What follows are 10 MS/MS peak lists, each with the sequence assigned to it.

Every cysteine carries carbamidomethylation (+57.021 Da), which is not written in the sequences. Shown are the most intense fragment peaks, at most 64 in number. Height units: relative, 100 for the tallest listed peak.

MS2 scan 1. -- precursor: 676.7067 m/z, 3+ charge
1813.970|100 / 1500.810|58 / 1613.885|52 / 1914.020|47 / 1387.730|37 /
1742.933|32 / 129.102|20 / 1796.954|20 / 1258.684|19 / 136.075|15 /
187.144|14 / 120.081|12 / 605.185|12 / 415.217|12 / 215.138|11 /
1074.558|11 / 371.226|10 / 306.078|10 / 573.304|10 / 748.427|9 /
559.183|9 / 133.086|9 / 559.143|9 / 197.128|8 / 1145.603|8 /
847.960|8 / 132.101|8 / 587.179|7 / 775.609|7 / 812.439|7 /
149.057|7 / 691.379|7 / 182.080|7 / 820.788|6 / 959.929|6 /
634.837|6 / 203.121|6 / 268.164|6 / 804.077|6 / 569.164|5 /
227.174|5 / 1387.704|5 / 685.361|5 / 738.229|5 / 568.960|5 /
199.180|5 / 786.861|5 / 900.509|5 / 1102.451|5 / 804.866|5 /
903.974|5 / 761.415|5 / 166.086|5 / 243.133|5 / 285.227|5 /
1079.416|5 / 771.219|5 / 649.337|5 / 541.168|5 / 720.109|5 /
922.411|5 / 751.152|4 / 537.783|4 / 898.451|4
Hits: {"LTAEILELAGNAARDNKKT": "99%"}
Assigned peaks:
761.415	y(6)
1074.558	y(10)
537.783	y(10)++
1145.603	y(11)
573.304	y(11)++
1258.684	y(12)
1387.730	y(13)
1500.810	y(14)
1613.885	y(15)
1742.933	y(16)
1813.970	y(17)
215.138	b(2)
415.217	b(4)
685.361	y(13)-H2O++
1796.954	y(17)-NH3
197.128	b(2)-H2O
268.164	b(3)-H2O
187.144	a(2)
199.180	internal-IL-CO
227.174	internal-IL
243.133	internal-EI

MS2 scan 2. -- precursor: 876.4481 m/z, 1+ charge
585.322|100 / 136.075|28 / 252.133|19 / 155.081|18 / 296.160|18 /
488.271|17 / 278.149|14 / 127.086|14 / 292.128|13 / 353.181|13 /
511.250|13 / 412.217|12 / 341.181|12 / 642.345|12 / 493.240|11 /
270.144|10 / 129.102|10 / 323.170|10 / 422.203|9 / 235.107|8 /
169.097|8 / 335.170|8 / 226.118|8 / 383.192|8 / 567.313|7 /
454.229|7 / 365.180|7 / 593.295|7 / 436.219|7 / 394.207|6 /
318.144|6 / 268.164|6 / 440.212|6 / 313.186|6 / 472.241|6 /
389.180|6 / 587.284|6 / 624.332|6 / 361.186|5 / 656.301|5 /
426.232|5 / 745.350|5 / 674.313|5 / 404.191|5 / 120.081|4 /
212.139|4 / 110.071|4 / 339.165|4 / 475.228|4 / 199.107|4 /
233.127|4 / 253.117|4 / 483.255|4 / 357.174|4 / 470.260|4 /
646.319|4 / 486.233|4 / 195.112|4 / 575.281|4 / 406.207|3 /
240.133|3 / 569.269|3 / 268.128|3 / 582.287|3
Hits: {"YAGPPTSAL": "99%"}
Assigned peaks:
488.271	y(5)
585.322	y(6)
642.345	y(7)
235.107	b(2)
292.128	b(3)
389.180	b(4)
486.233	b(5)
587.284	b(6)
674.313	b(7)
745.350	b(8)
470.260	y(5)-H2O
567.313	y(6)-H2O
624.332	y(7)-H2O
569.269	b(6)-H2O
656.301	b(7)-H2O
361.186	a(4)
646.319	a(7)
226.118	internal-AGP
252.133	internal-GPP
278.149	internal-PPT-H2O
296.160	internal-PPT
323.170	internal-AGPP
353.181	internal-GPPT
357.174	internal-PTSA
383.192	internal-PPTS
454.229	internal-PPTSA
136.075	imm Y

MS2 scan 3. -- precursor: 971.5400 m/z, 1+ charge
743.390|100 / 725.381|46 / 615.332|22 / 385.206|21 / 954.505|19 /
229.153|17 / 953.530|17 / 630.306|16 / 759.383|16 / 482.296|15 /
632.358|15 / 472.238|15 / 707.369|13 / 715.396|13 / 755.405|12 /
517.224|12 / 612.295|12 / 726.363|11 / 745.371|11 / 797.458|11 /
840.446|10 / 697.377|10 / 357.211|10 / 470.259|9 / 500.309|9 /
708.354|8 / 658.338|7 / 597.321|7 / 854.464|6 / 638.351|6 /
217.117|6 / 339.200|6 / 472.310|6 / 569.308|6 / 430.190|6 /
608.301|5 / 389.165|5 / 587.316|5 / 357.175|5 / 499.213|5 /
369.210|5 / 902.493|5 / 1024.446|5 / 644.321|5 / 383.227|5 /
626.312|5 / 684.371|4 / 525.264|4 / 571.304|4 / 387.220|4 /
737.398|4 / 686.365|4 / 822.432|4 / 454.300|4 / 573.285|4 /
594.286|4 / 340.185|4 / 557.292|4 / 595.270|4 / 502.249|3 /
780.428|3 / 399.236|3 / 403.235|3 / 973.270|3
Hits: {"LLSSVDQPL": "99%"}
Assigned peaks:
229.153	y(2)
357.211	y(3)
472.238	y(4)
571.304	y(5)
658.338	y(6)
745.371	y(7)
500.309	b(5)
615.332	b(6)
743.390	b(7)
840.446	b(8)
339.200	y(3)-H2O
383.227	b(4)-H2O
482.296	b(5)-H2O
597.321	b(6)-H2O
725.381	b(7)-H2O
726.363	b(7)-NH3
822.432	b(8)-H2O
472.310	a(5)
715.396	a(7)
953.530	p-H2O
954.505	p-NH3
387.220	internal-LSSV
389.165	internal-SSVD
430.190	internal-SVDQ

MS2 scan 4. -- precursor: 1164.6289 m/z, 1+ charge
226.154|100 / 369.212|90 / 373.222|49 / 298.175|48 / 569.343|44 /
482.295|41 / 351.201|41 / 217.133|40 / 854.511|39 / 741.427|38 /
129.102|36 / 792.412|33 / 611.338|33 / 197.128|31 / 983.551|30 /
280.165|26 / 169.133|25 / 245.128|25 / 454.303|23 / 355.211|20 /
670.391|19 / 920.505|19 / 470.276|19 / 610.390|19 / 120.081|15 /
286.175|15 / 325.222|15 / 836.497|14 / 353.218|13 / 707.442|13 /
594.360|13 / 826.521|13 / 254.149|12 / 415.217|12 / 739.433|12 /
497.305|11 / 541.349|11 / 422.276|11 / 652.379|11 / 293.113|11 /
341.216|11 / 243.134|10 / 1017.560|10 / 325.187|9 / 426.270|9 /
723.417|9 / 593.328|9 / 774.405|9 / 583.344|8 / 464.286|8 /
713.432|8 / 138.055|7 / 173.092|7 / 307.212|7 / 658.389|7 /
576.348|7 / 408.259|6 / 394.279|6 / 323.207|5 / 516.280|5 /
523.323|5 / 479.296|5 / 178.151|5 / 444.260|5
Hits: {"FPKPVTALEY": "99%"}
Assigned peaks:
792.412	y(7)
920.505	y(8)
1017.560	y(9)
245.128	b(2)
373.222	b(3)
470.276	b(4)
569.343	b(5)
670.391	b(6)
741.427	b(7)
854.511	b(8)
983.551	b(9)
293.113	y(2)-H2O
774.405	y(7)-H2O
652.379	b(6)-H2O
723.417	b(7)-H2O
836.497	b(8)-H2O
217.133	a(2)
541.349	a(5)
713.432	a(7)
826.521	a(8)
280.165	internal-PVT-H2O
286.175	internal-TAL
298.175	internal-PVT
323.207	internal-PKP
325.222	internal-KPV
369.212	internal-PVTA
415.217	internal-TALE
422.276	internal-PKPV
426.270	internal-KPVT
482.295	internal-PVTAL
523.323	internal-PKPVT
594.360	internal-PKPVTA
611.338	internal-PVTALE
120.081	imm F

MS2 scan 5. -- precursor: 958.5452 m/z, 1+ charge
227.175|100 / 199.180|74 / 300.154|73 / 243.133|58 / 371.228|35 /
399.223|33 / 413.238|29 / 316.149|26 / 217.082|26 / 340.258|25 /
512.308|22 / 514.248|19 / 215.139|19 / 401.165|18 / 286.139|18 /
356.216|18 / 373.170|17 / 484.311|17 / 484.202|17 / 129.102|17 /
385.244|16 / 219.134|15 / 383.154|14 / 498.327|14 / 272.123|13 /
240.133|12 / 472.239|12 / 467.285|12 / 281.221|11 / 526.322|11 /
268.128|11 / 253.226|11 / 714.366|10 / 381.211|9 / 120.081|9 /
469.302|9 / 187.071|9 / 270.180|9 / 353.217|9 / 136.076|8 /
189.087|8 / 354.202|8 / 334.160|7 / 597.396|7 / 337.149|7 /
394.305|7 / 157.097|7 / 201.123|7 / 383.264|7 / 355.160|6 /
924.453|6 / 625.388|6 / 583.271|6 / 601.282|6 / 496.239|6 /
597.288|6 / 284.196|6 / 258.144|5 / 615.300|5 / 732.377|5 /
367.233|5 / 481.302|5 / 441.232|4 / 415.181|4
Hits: {"LILEGVDTV": "99%"}
Assigned peaks:
219.134	y(2)
334.160	y(3)
732.377	y(7)
227.175	b(2)
340.258	b(3)
469.302	b(4)
526.322	b(5)
625.388	b(6)
201.123	y(2)-H2O
316.149	y(3)-H2O
472.239	y(5)-H2O
601.282	y(6)-H2O
714.366	y(7)-H2O
199.180	a(2)
498.327	a(5)
597.396	a(6)
268.128	internal-EGV-H2O
272.123	internal-GVD
286.139	internal-EGV
300.154	internal-LEG
356.216	internal-ILE
373.170	internal-GVDT
399.223	internal-LEGV
401.165	internal-EGVD
413.238	internal-ILEG

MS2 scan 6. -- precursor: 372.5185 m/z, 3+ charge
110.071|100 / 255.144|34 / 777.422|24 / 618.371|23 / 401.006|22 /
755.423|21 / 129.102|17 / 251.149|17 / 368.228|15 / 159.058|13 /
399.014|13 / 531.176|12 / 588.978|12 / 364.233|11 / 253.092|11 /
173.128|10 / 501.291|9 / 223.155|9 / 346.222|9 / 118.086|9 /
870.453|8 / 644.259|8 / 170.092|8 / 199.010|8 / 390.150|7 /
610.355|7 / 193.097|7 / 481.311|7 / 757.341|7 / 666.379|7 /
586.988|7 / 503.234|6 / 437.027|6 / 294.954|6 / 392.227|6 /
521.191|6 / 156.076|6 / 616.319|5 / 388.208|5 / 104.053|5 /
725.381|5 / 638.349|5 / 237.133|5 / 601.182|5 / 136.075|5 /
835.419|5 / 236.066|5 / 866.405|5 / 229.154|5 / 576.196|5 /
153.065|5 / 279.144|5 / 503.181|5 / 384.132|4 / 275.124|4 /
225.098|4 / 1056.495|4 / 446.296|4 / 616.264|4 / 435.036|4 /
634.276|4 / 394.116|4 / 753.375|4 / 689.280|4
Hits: {"NMDHHILHV": "99%"}
Assigned peaks:
118.086	y(1)
255.144	y(2)
368.228	y(3)
481.311	y(4)
618.371	y(5)
755.423	y(6)
870.453	y(7)
237.133	y(2)-H2O
364.233	internal-HIL
384.132	internal-MDH
388.208	internal-HHI
390.150	internal-DHH
501.291	internal-HHIL
503.234	internal-DHHI
521.191	internal-MDHH
104.053	imm M
110.071	imm H

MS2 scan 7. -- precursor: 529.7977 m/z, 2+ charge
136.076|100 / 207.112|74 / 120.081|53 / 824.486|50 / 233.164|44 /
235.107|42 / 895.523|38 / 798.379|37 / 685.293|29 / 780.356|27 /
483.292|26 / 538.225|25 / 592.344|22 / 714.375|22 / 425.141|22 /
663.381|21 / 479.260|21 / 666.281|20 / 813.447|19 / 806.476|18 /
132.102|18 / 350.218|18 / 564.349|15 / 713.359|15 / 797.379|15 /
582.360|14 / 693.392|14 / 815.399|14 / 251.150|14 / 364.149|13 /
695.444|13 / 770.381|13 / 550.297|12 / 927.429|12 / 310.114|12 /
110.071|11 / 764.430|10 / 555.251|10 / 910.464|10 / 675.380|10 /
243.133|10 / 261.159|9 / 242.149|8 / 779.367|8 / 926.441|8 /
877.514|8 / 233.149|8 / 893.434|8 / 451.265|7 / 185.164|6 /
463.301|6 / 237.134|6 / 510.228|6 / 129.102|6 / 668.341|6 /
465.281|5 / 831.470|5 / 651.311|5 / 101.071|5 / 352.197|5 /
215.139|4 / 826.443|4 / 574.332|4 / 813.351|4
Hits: {"YAEIVHLTL": "99%"}
Assigned peaks:
132.102	y(1)
233.149	y(2)
483.292	y(4)
242.149	y(4)++
582.360	y(5)
695.444	y(6)
824.486	y(7)
895.523	y(8)
235.107	b(2)
364.149	b(3)
713.359	b(6)
826.443	b(7)
215.139	y(2)-H2O
465.281	y(4)-H2O
564.349	y(5)-H2O
806.476	y(7)-H2O
877.514	y(8)-H2O
207.112	a(2)
237.134	internal-VH
243.133	internal-EI
251.150	internal-HL
350.218	internal-IVH
352.197	internal-HLT
451.265	internal-VHLT
463.301	internal-IVHL
479.260	internal-EIVH
110.071	imm H
136.076	imm Y

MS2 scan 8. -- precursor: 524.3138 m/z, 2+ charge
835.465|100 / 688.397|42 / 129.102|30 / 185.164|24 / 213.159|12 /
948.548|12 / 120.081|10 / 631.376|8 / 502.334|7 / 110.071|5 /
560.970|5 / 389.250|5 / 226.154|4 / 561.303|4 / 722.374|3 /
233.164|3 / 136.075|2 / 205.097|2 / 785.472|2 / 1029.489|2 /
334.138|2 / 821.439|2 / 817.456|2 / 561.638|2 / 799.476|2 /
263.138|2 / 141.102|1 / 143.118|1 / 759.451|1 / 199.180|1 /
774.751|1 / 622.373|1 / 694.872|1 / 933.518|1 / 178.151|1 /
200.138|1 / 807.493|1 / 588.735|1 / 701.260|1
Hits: {"VLFGEITRL": "99%"}
Assigned peaks:
389.250	y(3)
502.334	y(4)
631.376	y(5)
688.397	y(6)
835.465	y(7)
948.548	y(8)
213.159	b(2)
817.456	y(7)-H2O
185.164	a(2)
205.097	internal-FG
334.138	internal-FGE
120.081	imm F

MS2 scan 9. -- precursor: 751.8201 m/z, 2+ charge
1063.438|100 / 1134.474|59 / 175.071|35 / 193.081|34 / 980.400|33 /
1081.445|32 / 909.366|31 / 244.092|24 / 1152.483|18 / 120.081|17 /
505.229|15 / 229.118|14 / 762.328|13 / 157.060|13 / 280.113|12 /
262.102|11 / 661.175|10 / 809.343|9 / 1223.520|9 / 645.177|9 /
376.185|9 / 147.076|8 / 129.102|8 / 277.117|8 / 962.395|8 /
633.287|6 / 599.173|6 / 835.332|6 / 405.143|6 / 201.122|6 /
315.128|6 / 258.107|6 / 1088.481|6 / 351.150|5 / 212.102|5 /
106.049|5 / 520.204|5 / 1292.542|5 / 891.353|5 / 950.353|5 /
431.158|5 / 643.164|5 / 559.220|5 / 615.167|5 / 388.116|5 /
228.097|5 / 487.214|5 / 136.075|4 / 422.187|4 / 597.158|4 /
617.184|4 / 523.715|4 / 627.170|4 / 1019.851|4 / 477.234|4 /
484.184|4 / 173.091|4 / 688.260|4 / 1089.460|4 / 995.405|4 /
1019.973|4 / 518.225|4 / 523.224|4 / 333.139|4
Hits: {"LDFEQEM(+15.99)ATAASSS": "99%"}
Assigned peaks:
106.049	y(1)
193.081	y(2)
280.113	y(3)
351.150	y(4)
422.187	y(5)
229.118	b(2)
376.185	b(3)
505.229	b(4)
633.287	b(5)
762.328	b(6)
909.366	b(7)
980.400	b(8)
1081.445	b(9)
1152.483	b(10)
1223.520	b(11)
175.071	y(2)-H2O
262.102	y(3)-H2O
333.139	y(4)-H2O
487.214	b(4)-H2O
891.353	b(7)-H2O
962.395	b(8)-H2O
1063.438	b(9)-H2O
1088.481	b(10)-CH4SO
1134.474	b(10)-H2O
1292.542	b(12)-H2O
201.122	a(2)
477.234	a(4)
173.091	internal-AT
258.107	internal-EQ
277.117	internal-FE
405.143	internal-QEM(+15.99)
520.204	internal-DFEQ
120.081	imm F

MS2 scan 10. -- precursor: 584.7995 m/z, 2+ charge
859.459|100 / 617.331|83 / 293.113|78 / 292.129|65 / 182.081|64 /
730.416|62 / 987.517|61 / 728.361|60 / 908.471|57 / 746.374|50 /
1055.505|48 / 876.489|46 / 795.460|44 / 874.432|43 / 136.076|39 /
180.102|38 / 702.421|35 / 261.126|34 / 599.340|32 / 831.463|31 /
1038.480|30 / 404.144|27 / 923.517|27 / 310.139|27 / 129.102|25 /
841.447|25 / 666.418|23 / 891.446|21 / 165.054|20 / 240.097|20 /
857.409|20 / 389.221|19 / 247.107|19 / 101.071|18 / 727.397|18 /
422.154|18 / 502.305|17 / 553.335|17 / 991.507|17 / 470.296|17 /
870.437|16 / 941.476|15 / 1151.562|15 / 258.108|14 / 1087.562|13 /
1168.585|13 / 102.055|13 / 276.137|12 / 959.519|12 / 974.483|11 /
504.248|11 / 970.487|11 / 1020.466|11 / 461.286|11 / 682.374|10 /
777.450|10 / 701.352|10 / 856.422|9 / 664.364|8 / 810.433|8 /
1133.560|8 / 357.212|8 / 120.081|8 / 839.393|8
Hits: {"IM(+15.99)KLDIEQY": "99%"}
Assigned peaks:
182.081	y(1)
310.139	y(2)
908.471	y(7)
1055.505	y(8)
261.126	b(2)
389.221	b(3)
502.305	b(4)
617.331	b(5)
730.416	b(6)
859.459	b(7)
987.517	b(8)
292.129	y(2)-H2O
293.113	y(2)-NH3
422.154	y(3)-NH3
891.446	y(7)-NH3
991.507	y(8)-CH4SO
1038.480	y(8)-NH3
553.335	b(5)-CH4SO
666.418	b(6)-CH4SO
795.460	b(7)-CH4SO
841.447	b(7)-H2O
923.517	b(8)-CH4SO
970.487	b(8)-NH3
702.421	a(6)
831.463	a(7)
959.519	a(8)
1168.585	p
240.097	internal-EQ-H2O
258.108	internal-EQ
276.137	internal-M(+15.99)K
357.212	internal-KLD
470.296	internal-KLDI
504.248	internal-M(+15.99)KLD
101.071	imm Q
102.055	imm E
136.076	imm Y

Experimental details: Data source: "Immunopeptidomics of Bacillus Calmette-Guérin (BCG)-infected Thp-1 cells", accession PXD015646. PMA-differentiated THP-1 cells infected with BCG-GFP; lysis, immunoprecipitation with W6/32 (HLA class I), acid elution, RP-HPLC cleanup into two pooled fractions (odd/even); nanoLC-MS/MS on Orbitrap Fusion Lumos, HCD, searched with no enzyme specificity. Protease: none. Run on Orbitrap Fusion Lumos.